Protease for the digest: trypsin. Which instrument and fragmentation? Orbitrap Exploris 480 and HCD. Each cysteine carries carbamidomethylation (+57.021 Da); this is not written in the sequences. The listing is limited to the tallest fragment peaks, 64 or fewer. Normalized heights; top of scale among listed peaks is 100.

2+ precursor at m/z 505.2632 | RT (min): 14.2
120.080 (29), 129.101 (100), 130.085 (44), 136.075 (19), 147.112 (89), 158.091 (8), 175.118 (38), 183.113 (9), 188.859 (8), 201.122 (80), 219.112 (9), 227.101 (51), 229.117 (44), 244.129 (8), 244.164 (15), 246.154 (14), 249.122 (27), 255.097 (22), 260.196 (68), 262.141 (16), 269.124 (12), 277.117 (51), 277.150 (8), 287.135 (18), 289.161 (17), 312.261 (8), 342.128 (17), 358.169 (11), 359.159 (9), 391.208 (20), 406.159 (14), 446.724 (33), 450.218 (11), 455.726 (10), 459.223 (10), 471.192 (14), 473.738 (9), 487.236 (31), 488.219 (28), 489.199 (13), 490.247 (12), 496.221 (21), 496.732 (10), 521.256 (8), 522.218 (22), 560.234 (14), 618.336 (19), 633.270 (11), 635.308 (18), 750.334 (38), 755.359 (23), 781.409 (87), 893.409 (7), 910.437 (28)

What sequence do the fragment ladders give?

The precursor is at m/z 505.2632, its charge is 2+, and its neutral mass is 1008.512 Da.

Starting from water plus a proton (19.018), the y series reads from the C-terminus:
y1 147.112: +128.094 = K
y2 260.196: +113.084 = L/I
y4 490.247: +230.051 = maybe D + D
y5 618.336: +128.089 = K
y6 781.409: +163.073 = Y
y7 910.437: +129.028 = E
Interval from the last y ion to the full peptide (MH+): 99.08 = V

The b-ion series, read from the N-terminus, with a start of 1.007 (one proton):
b2 229.117: +228.110 = a gap that could be D + L/I, or E + V, or M + P
b 635.308: +406.191 = residues not identified by this step
b 750.334: +115.026 = D
MH+ less water exceeds the last b ion by 241.17, corresponding to a gap that could be K + L/I

Across the two ladders, b 635.308 to the complement of y 490.247: 115.03 = D

The matching sequence is VEYKDDLK, which has a calculated mass of 1008.513 Da. The ladders do not distinguish L from I.

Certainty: 0.99
Peak assignments: 129.101 is y1-H2O, 147.112 is y1, 781.409 is y6, 201.122 is a2, 260.196 is y2, 130.085 is y1-NH3, 229.117 is b2, 750.334 is b6, 446.724 is y7-H2O++, 910.437 is y7, 522.218 is int. YKDD, 391.208 is y6++, 136.075 is immonium Y, 618.336 is y5, 635.308 is b5, 490.247 is y4, 455.726 is y7++, 244.129 is int. KD, 893.409 is y7-NH3